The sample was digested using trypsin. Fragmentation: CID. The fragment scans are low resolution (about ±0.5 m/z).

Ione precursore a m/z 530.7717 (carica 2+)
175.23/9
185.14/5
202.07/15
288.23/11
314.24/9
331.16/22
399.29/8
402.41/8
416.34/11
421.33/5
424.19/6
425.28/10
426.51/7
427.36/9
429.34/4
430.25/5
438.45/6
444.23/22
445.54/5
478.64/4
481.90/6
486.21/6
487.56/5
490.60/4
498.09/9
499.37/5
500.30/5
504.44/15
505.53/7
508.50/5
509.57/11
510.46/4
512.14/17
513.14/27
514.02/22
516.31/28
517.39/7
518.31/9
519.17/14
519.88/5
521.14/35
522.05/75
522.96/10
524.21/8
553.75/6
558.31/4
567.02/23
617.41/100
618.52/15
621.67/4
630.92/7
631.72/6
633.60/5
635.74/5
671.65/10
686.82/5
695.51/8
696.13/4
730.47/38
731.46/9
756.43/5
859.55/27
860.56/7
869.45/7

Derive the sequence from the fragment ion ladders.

The neutral mass is 1059.529 Da for the 2+ precursor at m/z 530.7717.

y ladder as read from the C-terminus, with water plus a proton (19.018) as the base:
y1 175.23: +156.21 = R
y2 288.23: +113.00 = L/I
y3 402.41: +114.18 = N
y4 516.31: +113.90 = N
y5 617.41: +101.10 = T
y6 730.47: +113.06 = L/I
y7 859.55: +129.08 = E
End of the y ladder to MH+: 200.99 = a gap that could be N + S

b ladder, read from the N-terminal end, beginning with a proton (1.007):
b2 202.07: +201.06 = a gap that could be N + S
b3 331.16: +129.09 = E
b4 444.23: +113.07 = L/I

Together the steps give {201.06}ELTNNLR, with each open stretch written as its mass. Leu and Ile weigh the same, so both are written L.

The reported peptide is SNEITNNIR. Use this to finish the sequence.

Gap 201.06 -> SN (201.075)
Its calculated mass is 1059.531 Da, and the precursor gives 1059.529.

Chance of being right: 99%
Peak identities:
m/z 175.23: y1 +R
m/z 288.23: y2 +I
m/z 402.41: y3 +N
m/z 516.31: y4 +N
m/z 617.41: y5 +T
m/z 730.47: y6 +I
m/z 859.55: y7 +E
m/z 430.25: y7^2
m/z 202.07: b2 +SN
m/z 331.16: b3 +E
m/z 444.23: b4 +I
m/z 499.37: y4-NH3
m/z 185.14: b2-NH3
m/z 314.24: b3-NH3
m/z 756.43: b7-NH3
m/z 869.45: b8-NH3
m/z 522.05: parent-H2O^2
m/z 618.52: y5+i
m/z 731.46: y6+i
m/z 860.56: y7+i